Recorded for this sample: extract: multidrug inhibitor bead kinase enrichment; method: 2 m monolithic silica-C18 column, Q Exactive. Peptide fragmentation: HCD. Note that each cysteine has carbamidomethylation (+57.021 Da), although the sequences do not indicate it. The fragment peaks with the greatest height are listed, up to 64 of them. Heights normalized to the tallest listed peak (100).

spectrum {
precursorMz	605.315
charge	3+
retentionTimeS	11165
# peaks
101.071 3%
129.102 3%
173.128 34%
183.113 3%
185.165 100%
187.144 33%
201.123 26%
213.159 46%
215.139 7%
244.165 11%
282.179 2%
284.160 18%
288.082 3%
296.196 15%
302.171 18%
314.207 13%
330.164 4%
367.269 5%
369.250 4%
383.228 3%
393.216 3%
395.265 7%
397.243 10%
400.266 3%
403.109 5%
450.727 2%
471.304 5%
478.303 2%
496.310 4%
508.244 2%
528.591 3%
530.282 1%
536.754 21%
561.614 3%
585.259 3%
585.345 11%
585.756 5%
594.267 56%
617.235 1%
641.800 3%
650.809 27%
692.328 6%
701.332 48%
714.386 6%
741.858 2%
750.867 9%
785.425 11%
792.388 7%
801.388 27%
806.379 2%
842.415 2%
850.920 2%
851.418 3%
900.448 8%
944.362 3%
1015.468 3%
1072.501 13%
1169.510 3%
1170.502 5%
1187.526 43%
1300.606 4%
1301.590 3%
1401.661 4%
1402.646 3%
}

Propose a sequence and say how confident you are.
IVTVTIN(+0.98)GDDAENARPK
Match probability: 0.99

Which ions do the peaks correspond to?
y1-H2O at 129.102, int(VT-CO) at 173.128, int(VT-H2O) at 183.113, a2 at 185.165, int(TI-CO) at 187.144, int(VT) at 201.123, b2 at 213.159, int(TI) at 215.139, y2 at 244.165, int(TVT-H2O) at 284.160, int(N(+0.98)GD) at 288.082, b3-H2O at 296.196, int(TVT) at 302.171, b3 at 314.207, int(TIN(+0.98)) at 330.164, y7++ at 393.216, b4-H2O at 395.265, y3 at 400.266, int(N(+0.98)GDD) at 403.109, y8++ at 450.727, y4 at 471.304, b5-H2O at 496.310, y9++ at 508.244, y10++ at 536.754, y11-H2O++ at 585.259, y5 at 585.345, y11-NH3++ at 585.756, y11++ at 594.267, y12-H2O++ at 641.800, y12++ at 650.809, y13-H2O++ at 692.328, y13++ at 701.332, y6 at 714.386, y14-H2O++ at 741.858, y14++ at 750.867, y7 at 785.425, y15-H2O++ at 792.388, y15++ at 801.388, y16-NH3++ at 842.415, y16++ at 850.920, y16++ 13C at 851.418, y8 at 900.448, y10 at 1072.501, y11-H2O at 1169.510, y11-NH3 at 1170.502, y11 at 1187.526, y12 at 1300.606, y13 at 1401.661

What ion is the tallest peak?
For m/z 185.165, the assignment is a2: the first 2 residues (IV), charge 1+, minus CO.

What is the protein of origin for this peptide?
ADP-sugar pyrophosphatase (NUDT5, Q9UKK9), residues 143 to 159.